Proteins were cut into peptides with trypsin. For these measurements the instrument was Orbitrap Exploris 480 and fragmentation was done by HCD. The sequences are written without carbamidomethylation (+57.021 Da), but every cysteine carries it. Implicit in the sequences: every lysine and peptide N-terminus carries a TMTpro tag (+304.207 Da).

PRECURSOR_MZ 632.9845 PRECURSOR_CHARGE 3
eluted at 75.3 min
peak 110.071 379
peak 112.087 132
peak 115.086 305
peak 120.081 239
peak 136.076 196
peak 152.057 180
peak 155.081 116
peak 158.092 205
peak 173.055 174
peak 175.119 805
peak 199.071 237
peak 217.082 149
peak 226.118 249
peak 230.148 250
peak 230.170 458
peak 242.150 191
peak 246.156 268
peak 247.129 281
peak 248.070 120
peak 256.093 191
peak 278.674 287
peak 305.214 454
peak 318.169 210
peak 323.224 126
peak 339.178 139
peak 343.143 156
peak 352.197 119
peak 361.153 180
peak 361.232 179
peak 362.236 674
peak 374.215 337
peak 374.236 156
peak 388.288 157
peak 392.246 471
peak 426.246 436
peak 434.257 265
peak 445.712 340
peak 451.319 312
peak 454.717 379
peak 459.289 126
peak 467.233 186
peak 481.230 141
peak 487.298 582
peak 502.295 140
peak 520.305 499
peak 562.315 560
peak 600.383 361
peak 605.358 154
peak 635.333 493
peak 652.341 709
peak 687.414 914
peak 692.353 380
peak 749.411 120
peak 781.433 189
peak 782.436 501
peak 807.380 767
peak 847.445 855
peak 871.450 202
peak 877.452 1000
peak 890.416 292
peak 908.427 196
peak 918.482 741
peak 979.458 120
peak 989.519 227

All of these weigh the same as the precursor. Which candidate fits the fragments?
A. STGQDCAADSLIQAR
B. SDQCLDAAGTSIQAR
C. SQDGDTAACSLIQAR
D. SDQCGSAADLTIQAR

C, sequence SQDGDTAACSLIQAR. Number of matched b and y ions: 7 for A, 7 for B, 16 for C and 6 for D.

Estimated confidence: high
Peak assignments: 112.09 R-NH3 immonium | 158.09 y1-NH3 | 173.06 int(DG) | 175.12 y1 | 199.07 int(DT-H2O) | 217.08 int(DT) | 242.15 int(IQ) | 246.16 y2 | 248.07 int(CS) | 305.21 cleaved tag | 343.14 int(CSL-H2O) | 361.15 int(CSL) | 374.22 y3 | 392.25 b1 | 487.30 y4 | 502.30 b2-H2O | 520.31 b2 | 600.38 y5 | 635.33 b3 | 687.41 y6 | 692.35 b4 | 807.38 b5 | 847.45 y7 | 890.42 b6-H2O | 908.43 b6 | 918.48 y8 | 979.46 b7 | 989.52 y9